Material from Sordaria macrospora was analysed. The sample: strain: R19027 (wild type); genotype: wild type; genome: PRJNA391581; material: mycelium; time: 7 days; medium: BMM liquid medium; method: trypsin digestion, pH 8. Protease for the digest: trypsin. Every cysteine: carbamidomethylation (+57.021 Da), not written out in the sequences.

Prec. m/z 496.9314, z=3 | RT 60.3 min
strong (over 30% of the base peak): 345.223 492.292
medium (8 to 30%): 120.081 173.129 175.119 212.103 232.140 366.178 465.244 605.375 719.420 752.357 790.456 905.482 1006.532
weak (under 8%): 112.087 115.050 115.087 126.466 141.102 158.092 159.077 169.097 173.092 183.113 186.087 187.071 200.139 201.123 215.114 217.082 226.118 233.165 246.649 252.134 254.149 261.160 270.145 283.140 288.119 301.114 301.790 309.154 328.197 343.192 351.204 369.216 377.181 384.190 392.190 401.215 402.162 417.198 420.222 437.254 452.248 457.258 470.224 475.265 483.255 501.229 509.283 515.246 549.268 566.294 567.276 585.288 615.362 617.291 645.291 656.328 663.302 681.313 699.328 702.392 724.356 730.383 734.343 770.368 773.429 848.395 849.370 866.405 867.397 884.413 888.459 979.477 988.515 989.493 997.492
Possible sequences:
* GGPATVTDANLFLGR | 0.99
Modifications: none
Elemental formula: C65H105N19O21
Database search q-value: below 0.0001
Taxon: Sordaria macrospora
Fragment annotation: 112.09 [immonium R-NH3], 115.05 [b2], 120.08 [immonium F], 141.10 [int(PA-CO)], 158.09 [y1-NH3], 159.08 [int(DA-CO)], 169.10 [int(PA)], 173.09 [int(AT)], 173.13 [int(TV-CO)], 175.12 [y1], 183.11 [int(TV-H2O)], 186.09 [int(AN)], 187.07 [int(DA)], 201.12 [int(TV)], 212.10 [b3], 215.11 [y2-NH3], 217.08 [int(TD)], 226.12 [int(GPA)], 232.14 [y2], 233.17 [int(LF-CO)], 246.65 [y4++], 252.13 [int(PAT-H2O)], 261.16 [int(LF)], 270.15 [int(PAT)], 283.14 [b4], 288.12 [int(TDA)], 301.11 [int(DAN)], 328.20 [y3-NH3], 345.22 [y3], 366.18 [b5-H2O], 384.19 [b5], 402.16 [int(TDAN)], 417.20 [int(TVTD)], 465.24 [b6-H2O], 475.27 [y4-NH3], 483.26 [b6], 492.29 [y4], 566.29 [b7-H2O], 585.29 [int(PATVTD)], 605.38 [y5], 681.31 [b8-H2O], 699.33 [b8], 702.39 [y6-NH3], 719.42 [y6], 752.36 [b9-H2O], 770.37 [b9], 773.43 [y7-NH3], 790.46 [y7], 866.41 [b10-H2O], 884.41 [b10], 888.46 [y8-NH3], 905.48 [y8], 979.48 [b11-H2O], 988.52 [y9-H2O], 997.49 [b11], 1006.53 [y9]